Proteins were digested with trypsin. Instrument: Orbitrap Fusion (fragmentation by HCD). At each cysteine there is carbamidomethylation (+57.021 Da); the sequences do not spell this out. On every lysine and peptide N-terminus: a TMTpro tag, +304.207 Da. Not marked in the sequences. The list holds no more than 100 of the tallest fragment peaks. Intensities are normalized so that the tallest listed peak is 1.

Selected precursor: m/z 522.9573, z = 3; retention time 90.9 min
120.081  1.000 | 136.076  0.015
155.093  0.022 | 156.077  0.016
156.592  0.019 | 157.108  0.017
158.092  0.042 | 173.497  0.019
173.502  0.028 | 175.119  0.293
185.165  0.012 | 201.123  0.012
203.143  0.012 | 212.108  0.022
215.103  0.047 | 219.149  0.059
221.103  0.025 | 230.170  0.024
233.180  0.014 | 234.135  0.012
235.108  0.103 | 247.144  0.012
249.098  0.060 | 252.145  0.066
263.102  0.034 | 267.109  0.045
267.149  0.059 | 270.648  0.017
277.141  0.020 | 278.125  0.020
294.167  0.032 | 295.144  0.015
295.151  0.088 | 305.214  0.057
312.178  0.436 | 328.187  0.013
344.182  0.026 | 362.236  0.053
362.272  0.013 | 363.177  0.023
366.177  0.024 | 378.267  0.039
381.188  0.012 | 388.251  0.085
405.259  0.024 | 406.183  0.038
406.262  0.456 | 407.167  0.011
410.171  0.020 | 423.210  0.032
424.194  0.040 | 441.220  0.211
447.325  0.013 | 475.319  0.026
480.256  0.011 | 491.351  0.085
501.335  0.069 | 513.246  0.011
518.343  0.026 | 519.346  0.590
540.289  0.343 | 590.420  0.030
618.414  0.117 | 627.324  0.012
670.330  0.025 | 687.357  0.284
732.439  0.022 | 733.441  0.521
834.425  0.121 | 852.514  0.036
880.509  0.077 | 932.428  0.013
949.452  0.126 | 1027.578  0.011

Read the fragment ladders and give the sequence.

Neutral mass 1565.850 Da (precursor m/z 522.9573, 3+).

The y ladder begins at 19.018 (water plus a proton) and is read from the C-terminus:
y1 175.119: +156.101 = R
y2 312.178: +137.059 = H
y3 441.220: +129.042 = E
y4 540.289: +99.069 = V
y5 687.357: +147.068 = F
y6 834.425: +147.068 = F
y7 949.452: +115.027 = D
How far from the last y ion to MH+? 617.41 = an unresolved gap

b series from the N-terminal end, starting value H+ (1.007):
b1 406.262: +405.255 = T with the terminal +304.21
b2 519.346: +113.084 = L/I
b3 618.414: +99.068 = V
b4 733.441: +115.027 = D
b5 880.509: +147.068 = F
b6 1027.578: +147.069 = F

The matched peptide is TLVDFFVEHR, calculated mass 1565.853 Da. The masses do not tell L from I, so that choice is not read from the ladders.

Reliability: 0.99
Annotation: 120.08 = imm. F; 156.59 = y2++; 157.11 = y1-H2O+; 158.09 = y1-NH3+; 175.12 = y1+; 212.11 = y3-H2O++; 215.10 = int VD; 219.15 = int FV-CO; 235.11 = int DF-CO; 247.14 = int FV; 249.10 = int EH-H2O; 263.10 = int DF; 267.11 = int EH; 267.15 = int FF-CO; 270.65 = y4++; 294.17 = y2-H2O+; 295.14 = int FF; 295.15 = y2-NH3+; 305.21 = tag ion; 312.18 = y2+; 328.19 = int LVD; 344.18 = y5++; 366.18 = int VEH; 378.27 = a1+; 406.26 = b1+; 410.17 = int DFF; 423.21 = y3-H2O+; 424.19 = y3-NH3+; 441.22 = y3+; 491.35 = a2+; 501.34 = b2-H2O+; 513.25 = int FVEH; 519.35 = b2+; 540.29 = y4+; 590.42 = a3+; 618.41 = b3+; 670.33 = y5-NH3+; 687.36 = y5+; 733.44 = b4+; 834.43 = y6+; 852.51 = a5+; 880.51 = b5+; 932.43 = y7-NH3+; 949.45 = y7+; 1027.58 = b6+